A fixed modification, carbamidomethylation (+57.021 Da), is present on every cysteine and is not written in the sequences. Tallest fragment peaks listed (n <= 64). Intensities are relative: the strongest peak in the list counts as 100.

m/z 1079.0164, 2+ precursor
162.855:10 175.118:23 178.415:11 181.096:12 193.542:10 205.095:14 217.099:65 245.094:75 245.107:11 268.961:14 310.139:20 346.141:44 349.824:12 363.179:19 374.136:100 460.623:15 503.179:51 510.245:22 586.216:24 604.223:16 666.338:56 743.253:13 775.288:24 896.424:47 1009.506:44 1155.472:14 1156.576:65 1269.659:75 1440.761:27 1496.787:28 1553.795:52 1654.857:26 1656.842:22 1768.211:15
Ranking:
  [+42.0106]-MAEETGGGILFITEGVFGMR - strong
PTMs: acetylation on the N-terminus
Elemental formula: C95H149N23O30S2
Monoisotopic mass: 2156.0282 Da
Precursor mass error: -4.6 ppm
Explained intensity: 81%
Bond coverage: 14 of 19
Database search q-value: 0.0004
Order not shown by the fragments: M1-A2, T13-E14, G15-V16, G18-M19
Marked peaks:
| m/z | ion |
|---|---|
| 175.118 | y1 |
| 363.179 | y3 |
| 510.245 | y4 |
| 666.338 | y6 |
| 896.424 | y8 |
| 1009.506 | y9 |
| 1156.576 | y10 |
| 1269.659 | y11 |
| 1496.787 | y14 |
| 1553.795 | y15 |
| 1654.857 | y16 |
| 245.094 | b2 |
| 374.136 | b3 |
| 503.179 | b4 |
| 604.223 | b5 |
| 775.288 | b8 |
| 586.216 | b5-H2O |
| 217.099 | a2 |
| 346.141 | a3 |
| 205.095 | internal-FG |

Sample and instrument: The sample originates from Flavobacterium johnsoniae UW101. Recorded for this sample: strain: UW101; material: soluble fraction; extract: SDS-PAGE gel bands, trypsin digest. The proteins had been digested by trypsin. Mass spectrometer: Orbitrap Fusion Lumos.